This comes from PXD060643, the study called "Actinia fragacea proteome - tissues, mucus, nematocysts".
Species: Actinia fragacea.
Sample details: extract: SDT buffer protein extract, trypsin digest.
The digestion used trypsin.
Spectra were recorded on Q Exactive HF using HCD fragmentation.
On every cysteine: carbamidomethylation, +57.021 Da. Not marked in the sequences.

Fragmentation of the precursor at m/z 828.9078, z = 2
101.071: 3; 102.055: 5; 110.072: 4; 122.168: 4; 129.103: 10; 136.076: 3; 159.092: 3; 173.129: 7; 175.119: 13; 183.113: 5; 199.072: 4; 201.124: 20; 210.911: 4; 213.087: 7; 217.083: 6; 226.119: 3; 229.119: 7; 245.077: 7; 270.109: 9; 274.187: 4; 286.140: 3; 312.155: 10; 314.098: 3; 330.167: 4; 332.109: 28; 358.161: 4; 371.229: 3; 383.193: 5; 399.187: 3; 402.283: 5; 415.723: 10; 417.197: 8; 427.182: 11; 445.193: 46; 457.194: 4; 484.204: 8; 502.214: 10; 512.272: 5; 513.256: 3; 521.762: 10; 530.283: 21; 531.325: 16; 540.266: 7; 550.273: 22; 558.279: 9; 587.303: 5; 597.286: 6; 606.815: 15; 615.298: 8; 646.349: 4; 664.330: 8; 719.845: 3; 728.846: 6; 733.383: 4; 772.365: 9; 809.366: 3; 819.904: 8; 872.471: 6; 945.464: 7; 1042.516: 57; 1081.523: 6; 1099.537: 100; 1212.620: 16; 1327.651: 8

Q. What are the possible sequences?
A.
- LSEDLGPDPSDEKVR (confidence 0.99)

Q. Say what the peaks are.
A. 175.119 [y1+], 274.187 [y2+], 402.283 [y3+], 531.325 [y4+], 646.349 [y5+], 733.383 [y6+], 415.723 [y7++], 945.464 [y8+], 1042.516 [y9+], 521.762 [y9++], 1099.537 [y10+], 550.273 [y10++], 1212.620 [y11+], 606.815 [y11++], 1327.651 [y12+], 664.330 [y12++], 728.846 [y13++], 772.365 [y14++], 201.124 [b2+], 330.167 [b3+], 445.193 [b4+], 558.279 [b5+], 615.298 [b6+], 1081.523 [y10-H2O+], 719.845 [y13-H2O++], 183.113 [b2-H2O+], 312.155 [b3-H2O+], 427.182 [b4-H2O+], 540.266 [b5-H2O+], 597.286 [b6-H2O+], 809.366 [b8-H2O+], 173.129 [a2+], 417.197 [a4+], 530.283 [a5+], 587.303 [a6+], 819.904 [prec-H2O++], 199.072 [internal-SE-H2O], 213.087 [internal-PD], 217.083 [internal-SE], 229.119 [internal-DL], 245.077 [internal-ED], 270.109 [internal-GPD], 286.140 [internal-DLG], 314.098 [internal-SED-H2O], 332.109 [internal-SED], 358.161 [internal-EDL], 383.193 [internal-DLGP], 102.055 [immonium E]

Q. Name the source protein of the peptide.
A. Citrate synthase (LOC116294454, A0A6P8HZ75, Actinia tenebrosa), residues 322 to 336.

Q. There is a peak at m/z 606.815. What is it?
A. The peak at m/z 606.815 is the ion y11++, which here means the last 11 residues (LGPDPSDEKVR), charge 2+.

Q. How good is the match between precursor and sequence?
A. The error is +0.5 ppm, given a calculated m/z of 828.9074.

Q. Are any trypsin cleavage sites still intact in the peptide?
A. The missed-cleavage count is 1, with no cut after K13.